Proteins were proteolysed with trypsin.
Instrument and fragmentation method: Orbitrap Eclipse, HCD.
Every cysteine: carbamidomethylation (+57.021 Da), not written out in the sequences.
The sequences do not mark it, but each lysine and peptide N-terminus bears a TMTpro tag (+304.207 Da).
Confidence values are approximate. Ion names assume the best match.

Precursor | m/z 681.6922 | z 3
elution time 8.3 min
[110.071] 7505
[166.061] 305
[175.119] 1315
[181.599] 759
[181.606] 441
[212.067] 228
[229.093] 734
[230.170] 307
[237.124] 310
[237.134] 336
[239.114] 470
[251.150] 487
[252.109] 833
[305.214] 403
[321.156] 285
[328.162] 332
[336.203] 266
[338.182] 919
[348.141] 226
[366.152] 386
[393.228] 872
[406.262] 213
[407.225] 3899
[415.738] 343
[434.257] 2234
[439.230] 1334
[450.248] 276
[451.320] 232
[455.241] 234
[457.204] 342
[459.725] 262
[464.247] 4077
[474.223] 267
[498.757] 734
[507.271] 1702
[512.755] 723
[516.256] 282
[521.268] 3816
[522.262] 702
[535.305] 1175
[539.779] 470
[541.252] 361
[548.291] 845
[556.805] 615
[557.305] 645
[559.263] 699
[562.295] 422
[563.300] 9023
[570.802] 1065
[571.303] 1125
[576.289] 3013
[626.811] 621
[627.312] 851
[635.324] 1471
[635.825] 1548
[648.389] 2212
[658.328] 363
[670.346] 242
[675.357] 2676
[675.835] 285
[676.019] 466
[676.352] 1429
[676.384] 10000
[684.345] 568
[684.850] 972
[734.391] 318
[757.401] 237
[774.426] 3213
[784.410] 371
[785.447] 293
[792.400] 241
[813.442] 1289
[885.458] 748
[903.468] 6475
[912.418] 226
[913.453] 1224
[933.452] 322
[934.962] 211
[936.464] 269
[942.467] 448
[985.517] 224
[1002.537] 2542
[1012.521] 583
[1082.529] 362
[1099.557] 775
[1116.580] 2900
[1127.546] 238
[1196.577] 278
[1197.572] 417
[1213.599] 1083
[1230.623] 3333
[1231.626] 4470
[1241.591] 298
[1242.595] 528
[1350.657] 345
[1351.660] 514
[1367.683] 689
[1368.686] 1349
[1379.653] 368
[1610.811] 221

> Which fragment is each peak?
y1 = 175.119, y2 = 338.182, y3 = 439.230, y4 = 576.289, y5 = 675.357, y6 = 774.426, y7 = 903.468, y8 = 1002.537, y9 = 1116.580, y10 = 1230.623, y11 = 1367.683, y11^2 = 684.345, b1 = 434.257, b2 = 563.300, b3 = 676.384, b4 = 813.442, b4^2 = 407.225, b5^2 = 464.247, b6^2 = 521.268, b7^2 = 570.802, b8^2 = 635.324, b10^2 = 734.391, y2-NH3 = 321.156, y4-NH3 = 559.263, y5-NH3 = 658.328, y6-NH3 = 757.401, y7-H2O = 885.458, y8-NH3 = 985.517, y9-NH3 = 1099.557, y10-NH3 = 1213.599, y11-NH3 = 1350.657, y11-NH3^2 = 675.835, b5-H2O^2 = 455.241, b6-NH3^2 = 512.755, b8-NH3^2 = 626.811, a1 = 406.262, a2 = 535.305, a3 = 648.389, a4 = 785.447, precursor-NH3^3 = 676.019, NN internal = 229.093, VH internal = 237.134, HT internal = 239.114, IH internal = 251.150, HN internal = 252.109, NNV internal = 328.162, VVH internal = 336.203, HNN internal = 366.152, NNVE internal = 457.204, imm. H = 110.071, tag ion = 305.214, b7^2 M+1 = 571.303, b8-NH3^2 M+1 = 627.312, b8^2 M+1 = 635.825, y10 M+1 = 1231.626, y11-NH3 M+1 = 1351.660

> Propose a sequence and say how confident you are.
1. EEIHNNVEVVHTYR (prob. 99%)

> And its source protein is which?
Protein NDRG1 (Ndrg1, Q62433), residues 199 to 212.